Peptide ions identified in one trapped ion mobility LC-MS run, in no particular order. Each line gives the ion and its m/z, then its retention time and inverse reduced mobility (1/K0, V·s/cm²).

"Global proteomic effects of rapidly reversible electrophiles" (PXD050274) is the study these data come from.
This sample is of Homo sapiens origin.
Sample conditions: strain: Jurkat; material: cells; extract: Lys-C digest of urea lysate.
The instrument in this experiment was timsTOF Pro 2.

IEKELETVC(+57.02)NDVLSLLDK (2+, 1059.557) RT 48.1 min; 1/K0 = 1.205
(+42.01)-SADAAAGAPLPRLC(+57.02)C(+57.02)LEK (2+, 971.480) RT 35.4 min; 1/K0 = 1.154
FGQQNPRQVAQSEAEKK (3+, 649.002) RT 17.9 min; 1/K0 = 0.893
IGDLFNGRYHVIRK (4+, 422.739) RT 25.8 min; 1/K0 = 0.757
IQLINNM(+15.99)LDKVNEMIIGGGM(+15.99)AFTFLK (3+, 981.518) RT 49.2 min; 1/K0 = 1.195
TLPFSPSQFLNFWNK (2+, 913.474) RT 52.5 min; 1/K0 = 1.109
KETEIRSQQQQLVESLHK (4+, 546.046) RT 23.0 min; 1/K0 = 0.814
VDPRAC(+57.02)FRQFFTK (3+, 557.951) RT 34.6 min; 1/K0 = 0.783
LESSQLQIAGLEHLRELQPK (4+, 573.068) RT 36.0 min; 1/K0 = 0.828
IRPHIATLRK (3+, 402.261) RT 16.1 min; 1/K0 = 0.718
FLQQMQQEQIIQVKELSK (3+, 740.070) RT 34.1 min; 1/K0 = 0.966
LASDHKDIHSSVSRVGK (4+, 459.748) RT 14.0 min; 1/K0 = 0.741
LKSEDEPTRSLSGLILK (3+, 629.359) RT 30.8 min; 1/K0 = 0.876
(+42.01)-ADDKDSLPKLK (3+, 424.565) RT 23.8 min; 1/K0 = 0.745
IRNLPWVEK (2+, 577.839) RT 28.6 min; 1/K0 = 0.886
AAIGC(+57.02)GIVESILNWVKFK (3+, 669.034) RT 55.6 min; 1/K0 = 0.906
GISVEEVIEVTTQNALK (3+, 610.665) RT 49.2 min; 1/K0 = 0.835
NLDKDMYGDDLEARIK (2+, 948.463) RT 28.2 min; 1/K0 = 1.135
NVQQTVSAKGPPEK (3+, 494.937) RT 16.8 min; 1/K0 = 0.821
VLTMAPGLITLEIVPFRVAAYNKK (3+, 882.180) RT 47.0 min; 1/K0 = 1.076
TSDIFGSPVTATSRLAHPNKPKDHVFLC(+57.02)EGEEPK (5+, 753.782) RT 29.2 min; 1/K0 = 0.989
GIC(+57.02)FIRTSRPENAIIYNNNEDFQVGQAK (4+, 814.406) RT 33.3 min; 1/K0 = 1.001
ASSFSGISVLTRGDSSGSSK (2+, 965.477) RT 30.2 min; 1/K0 = 1.207
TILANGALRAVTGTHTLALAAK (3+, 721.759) RT 34.2 min; 1/K0 = 0.999
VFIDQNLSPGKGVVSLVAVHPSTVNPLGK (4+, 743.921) RT 39.3 min; 1/K0 = 1.019
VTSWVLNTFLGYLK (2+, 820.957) RT 53.9 min; 1/K0 = 1.048
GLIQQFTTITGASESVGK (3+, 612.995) RT 40.4 min; 1/K0 = 0.875
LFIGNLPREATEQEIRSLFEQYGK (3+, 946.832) RT 44.9 min; 1/K0 = 1.102
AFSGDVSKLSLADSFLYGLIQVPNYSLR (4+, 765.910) RT 53.9 min; 1/K0 = 0.996
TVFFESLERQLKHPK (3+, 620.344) RT 32.1 min; 1/K0 = 0.867
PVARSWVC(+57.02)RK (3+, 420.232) RT 16.9 min; 1/K0 = 0.714
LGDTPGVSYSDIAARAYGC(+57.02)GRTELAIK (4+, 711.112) RT 35.5 min; 1/K0 = 0.933
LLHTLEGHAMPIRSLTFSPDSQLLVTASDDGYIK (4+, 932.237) RT 39.9 min; 1/K0 = 1.124
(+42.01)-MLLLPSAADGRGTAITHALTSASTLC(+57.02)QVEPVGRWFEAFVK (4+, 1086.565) RT 55.1 min; 1/K0 = 1.154
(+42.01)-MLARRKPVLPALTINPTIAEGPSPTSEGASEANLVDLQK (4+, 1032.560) RT 40.7 min; 1/K0 = 0.953
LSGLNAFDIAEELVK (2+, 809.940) RT 50.0 min; 1/K0 = 1.088
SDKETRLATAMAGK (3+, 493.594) RT 18.9 min; 1/K0 = 0.778
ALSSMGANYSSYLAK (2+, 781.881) RT 32.2 min; 1/K0 = 1.025
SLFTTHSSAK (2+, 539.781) RT 19.2 min; 1/K0 = 0.855
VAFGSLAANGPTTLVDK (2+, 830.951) RT 35.9 min; 1/K0 = 1.073
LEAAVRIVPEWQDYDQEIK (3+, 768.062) RT 37.8 min; 1/K0 = 0.909
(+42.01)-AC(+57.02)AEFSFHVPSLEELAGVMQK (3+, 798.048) RT 52.7 min; 1/K0 = 1.010
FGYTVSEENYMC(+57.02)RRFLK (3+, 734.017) RT 31.8 min; 1/K0 = 0.938
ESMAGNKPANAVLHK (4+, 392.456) RT 17.7 min; 1/K0 = 0.718
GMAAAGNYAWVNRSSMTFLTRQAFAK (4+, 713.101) RT 38.5 min; 1/K0 = 0.944
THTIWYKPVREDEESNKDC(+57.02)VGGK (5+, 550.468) RT 20.7 min; 1/K0 = 0.845
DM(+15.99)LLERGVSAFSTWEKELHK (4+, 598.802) RT 41.1 min; 1/K0 = 0.822
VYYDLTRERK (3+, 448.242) RT 20.4 min; 1/K0 = 0.713
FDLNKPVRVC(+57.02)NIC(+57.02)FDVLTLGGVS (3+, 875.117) RT 46.1 min; 1/K0 = 0.946
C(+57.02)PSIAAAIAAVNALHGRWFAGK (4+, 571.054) RT 45.8 min; 1/K0 = 0.836
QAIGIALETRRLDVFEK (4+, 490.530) RT 35.0 min; 1/K0 = 0.788
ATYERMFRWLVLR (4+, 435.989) RT 39.7 min; 1/K0 = 0.763
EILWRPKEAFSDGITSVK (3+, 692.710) RT 33.1 min; 1/K0 = 0.921
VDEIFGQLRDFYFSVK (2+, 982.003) RT 46.0 min; 1/K0 = 1.211
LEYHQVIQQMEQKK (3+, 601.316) RT 27.2 min; 1/K0 = 0.863
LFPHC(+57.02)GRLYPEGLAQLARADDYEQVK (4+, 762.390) RT 35.0 min; 1/K0 = 0.990
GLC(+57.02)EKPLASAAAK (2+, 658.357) RT 20.1 min; 1/K0 = 0.967
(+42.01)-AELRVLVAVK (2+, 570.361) RT 39.1 min; 1/K0 = 0.927
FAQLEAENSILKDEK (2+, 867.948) RT 29.8 min; 1/K0 = 1.131
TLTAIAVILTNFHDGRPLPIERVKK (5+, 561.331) RT 42.1 min; 1/K0 = 0.864